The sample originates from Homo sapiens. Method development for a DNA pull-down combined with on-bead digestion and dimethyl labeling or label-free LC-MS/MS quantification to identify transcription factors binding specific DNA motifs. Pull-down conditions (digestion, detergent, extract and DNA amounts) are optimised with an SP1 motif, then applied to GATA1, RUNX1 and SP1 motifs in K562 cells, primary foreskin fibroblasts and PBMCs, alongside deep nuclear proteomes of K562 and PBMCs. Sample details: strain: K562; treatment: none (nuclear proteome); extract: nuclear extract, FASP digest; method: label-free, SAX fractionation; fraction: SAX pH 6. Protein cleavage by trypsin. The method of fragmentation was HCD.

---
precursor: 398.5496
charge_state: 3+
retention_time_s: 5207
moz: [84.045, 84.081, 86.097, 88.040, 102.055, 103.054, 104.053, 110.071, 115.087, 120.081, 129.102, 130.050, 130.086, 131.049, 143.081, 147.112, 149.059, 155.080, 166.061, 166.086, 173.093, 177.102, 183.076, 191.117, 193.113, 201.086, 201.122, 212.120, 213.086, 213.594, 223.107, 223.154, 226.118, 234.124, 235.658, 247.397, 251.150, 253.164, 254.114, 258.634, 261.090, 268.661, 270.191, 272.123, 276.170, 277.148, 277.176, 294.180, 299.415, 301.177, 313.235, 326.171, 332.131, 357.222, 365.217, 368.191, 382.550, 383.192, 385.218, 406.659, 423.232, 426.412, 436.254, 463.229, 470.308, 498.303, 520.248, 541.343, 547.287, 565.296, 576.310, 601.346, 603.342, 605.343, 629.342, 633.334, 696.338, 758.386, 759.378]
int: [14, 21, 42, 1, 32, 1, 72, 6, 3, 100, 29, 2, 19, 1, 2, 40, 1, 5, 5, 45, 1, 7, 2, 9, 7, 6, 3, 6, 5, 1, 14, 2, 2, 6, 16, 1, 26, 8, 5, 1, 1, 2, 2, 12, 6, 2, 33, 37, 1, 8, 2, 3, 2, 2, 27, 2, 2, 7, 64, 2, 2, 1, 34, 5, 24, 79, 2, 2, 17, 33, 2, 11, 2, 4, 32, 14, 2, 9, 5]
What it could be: {"LRDLMEAAFK": "99%"}
PTMs: none | Formula: C53H88N14O15S | Theoretical neutral mass: 1192.6274 Da | Error: -0.4 ppm | Matched intensity: 75% | Cleavages seen: 8 of 9 | From protein: Midasin (MDN1, Q9NU22) | Species: Homo sapiens | Stretches of unproven order: L1-R2
Annotated peaks: imm E-H2O (84.05), imm K-NH3 (84.08), imm L/I (86.10), imm D (88.04), imm E (102.06), imm M (104.05), int(AA-CO) (115.09), imm F (120.08), y1-H2O (129.10), y1-NH3 (130.09), int(AA) (143.08), y1 (147.11), int(EA-CO) (173.09), int(EA-H2O) (183.08), b3(2+) (193.11), int(EA) (201.09), b2-NH3 (253.16), int(EAA-H2O) (254.11), int(ME) (261.09), b2 (270.19), int(EAA) (272.12), y2-H2O (276.17), y2 (294.18), a3 (357.22), y3 (365.22), b3-NH3 (368.19), b3 (385.22), y4 (436.25), a4 (470.31), b4 (498.30), y5-H2O (547.29), y5 (565.30), a5 (601.35), b5 (629.34), y6 (696.34), b6 (758.39)